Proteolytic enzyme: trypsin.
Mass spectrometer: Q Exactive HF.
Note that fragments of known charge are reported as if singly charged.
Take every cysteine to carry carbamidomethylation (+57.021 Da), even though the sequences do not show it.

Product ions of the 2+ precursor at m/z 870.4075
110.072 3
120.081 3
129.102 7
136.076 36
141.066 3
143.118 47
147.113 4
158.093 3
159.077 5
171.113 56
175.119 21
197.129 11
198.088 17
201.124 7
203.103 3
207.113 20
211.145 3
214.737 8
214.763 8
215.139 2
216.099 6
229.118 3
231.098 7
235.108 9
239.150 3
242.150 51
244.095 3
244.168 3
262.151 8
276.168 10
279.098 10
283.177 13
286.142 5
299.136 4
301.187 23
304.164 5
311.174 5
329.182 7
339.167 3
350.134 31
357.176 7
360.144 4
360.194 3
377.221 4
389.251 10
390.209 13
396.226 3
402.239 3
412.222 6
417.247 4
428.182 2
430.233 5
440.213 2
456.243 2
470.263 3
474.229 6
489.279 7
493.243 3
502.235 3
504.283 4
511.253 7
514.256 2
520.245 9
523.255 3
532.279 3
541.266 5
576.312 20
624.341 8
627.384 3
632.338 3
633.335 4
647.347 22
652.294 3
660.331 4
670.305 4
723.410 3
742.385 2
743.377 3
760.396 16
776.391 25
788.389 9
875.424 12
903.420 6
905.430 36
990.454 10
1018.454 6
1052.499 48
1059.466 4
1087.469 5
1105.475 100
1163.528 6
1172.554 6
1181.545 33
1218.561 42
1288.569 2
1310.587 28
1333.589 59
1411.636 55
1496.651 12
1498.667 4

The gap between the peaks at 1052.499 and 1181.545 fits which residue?
Difference 129.046, in line with glutamate (E) (residue mass 129.043).

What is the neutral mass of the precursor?
Evaluating 2 × (m/z − 1.00728) gives 1738.800 Da.

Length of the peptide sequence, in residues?
16 residues in total.

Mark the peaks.
120.08 → immonium F
141.07 → b2-H2O
158.09 → y1-NH3
159.08 → b2
175.12 → y1
198.09 → b3-H2O
216.10 → b3
262.15 → y2
301.19 → a4
311.17 → b4-H2O
329.18 → b4
360.14 → TEE internal
390.21 → y3
412.22 → b5-H2O
430.23 → b5
489.28 → y4
541.27 → b6-H2O
576.31 → y5
647.35 → y6
670.31 → b7-H2O
776.39 → y7
905.43 → y8
1052.50 → y9
1163.53 → y10-H2O
1181.55 → y10
1310.59 → y11
1411.64 → y12

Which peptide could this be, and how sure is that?
GTGITEEFEEASVQSR
Match confidence: 99%

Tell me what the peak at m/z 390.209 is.
The peak at m/z 390.209 is y3: the last 3 residues (QSR), charge 1+.